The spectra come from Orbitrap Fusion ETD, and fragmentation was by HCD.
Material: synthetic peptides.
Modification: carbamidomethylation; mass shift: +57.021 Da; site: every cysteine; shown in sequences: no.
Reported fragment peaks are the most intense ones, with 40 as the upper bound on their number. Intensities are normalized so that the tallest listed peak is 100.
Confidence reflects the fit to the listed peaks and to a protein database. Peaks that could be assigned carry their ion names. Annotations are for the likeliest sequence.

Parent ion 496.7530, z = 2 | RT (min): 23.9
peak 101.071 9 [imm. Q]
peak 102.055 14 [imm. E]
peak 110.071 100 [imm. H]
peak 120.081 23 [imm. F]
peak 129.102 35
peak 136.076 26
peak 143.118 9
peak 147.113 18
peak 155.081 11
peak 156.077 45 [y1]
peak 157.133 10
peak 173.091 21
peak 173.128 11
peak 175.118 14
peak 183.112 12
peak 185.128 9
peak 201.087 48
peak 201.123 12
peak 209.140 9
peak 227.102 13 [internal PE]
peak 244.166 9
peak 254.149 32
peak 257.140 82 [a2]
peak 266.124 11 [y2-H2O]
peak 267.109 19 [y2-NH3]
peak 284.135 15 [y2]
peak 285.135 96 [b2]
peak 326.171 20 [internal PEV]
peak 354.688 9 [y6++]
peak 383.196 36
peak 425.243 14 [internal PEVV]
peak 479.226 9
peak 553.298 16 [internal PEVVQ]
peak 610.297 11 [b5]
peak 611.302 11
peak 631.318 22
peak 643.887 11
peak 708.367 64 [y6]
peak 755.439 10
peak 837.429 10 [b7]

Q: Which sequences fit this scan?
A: HFPEVVQH - 0.99

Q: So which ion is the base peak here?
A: Identity of m/z 110.071: imm. H - the immonium ion of histidine.

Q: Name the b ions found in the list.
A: b2, b5 and b7.

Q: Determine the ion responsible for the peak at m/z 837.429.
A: The annotation at m/z 837.429 is b7, which stands for the first 7 residues (HFPEVVQ), charge 1+.

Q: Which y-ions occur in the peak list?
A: y1, y2 and y6.